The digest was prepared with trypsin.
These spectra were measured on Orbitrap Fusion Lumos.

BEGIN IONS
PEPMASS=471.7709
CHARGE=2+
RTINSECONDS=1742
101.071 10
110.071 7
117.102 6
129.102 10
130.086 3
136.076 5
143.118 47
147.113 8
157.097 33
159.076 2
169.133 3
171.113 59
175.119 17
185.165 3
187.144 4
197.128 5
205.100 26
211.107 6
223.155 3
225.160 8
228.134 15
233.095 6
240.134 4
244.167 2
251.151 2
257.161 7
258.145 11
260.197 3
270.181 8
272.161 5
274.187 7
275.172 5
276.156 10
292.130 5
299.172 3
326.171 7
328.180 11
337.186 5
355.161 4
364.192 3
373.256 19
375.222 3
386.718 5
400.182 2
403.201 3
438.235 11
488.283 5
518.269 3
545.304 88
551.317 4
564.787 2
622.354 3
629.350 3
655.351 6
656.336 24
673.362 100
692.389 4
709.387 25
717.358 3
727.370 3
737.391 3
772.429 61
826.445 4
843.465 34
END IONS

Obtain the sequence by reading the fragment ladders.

From precursor m/z 471.7709 and charge 2+, the neutral mass comes to 941.527 Da.

y-ion series, C-terminus onward, starting at 19.018 (water plus a proton):
y1 175.119: +156.101 = R
y2 274.187: +99.068 = V
y3 373.256: +99.069 = V
y4 488.283: +115.027 = D
y5 545.304: +57.021 = G
y6 673.362: +128.058 = Q
y7 772.429: +99.067 = V
y8 843.465: +71.036 = A
The last y ion falls 99.07 short of MH+, which corresponds to V

b-ion series, N-terminus onward, starting at 1.007 (a proton):
b2 171.113: +170.106 = a gap that may be A + V, or G + L/I (this step gives no order)
b3 270.181: +99.068 = V

The peptide that matches is VAVQGDVVR, with a calculated mass of 941.529 Da.

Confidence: 99%
Fragment matches: [(101.071, "Imm-Q"), (143.118, "a2"), (171.113, "b2"), (175.119, "y1"), (228.134, "int(VQ)"), (257.161, "y2-NH3"), (270.181, "b3"), (274.187, "y2"), (299.172, "int(AVQ)"), (328.180, "y6-H2O 2+"), (337.186, "y6 2+"), (373.256, "y3"), (386.718, "y7 2+"), (400.182, "int(VQGD)"), (438.235, "b5-NH3"), (488.283, "y4"), (545.304, "y5"), (655.351, "y6-H2O"), (656.336, "y6-NH3"), (673.362, "y6"), (772.429, "y7"), (826.445, "y8-NH3"), (843.465, "y8")]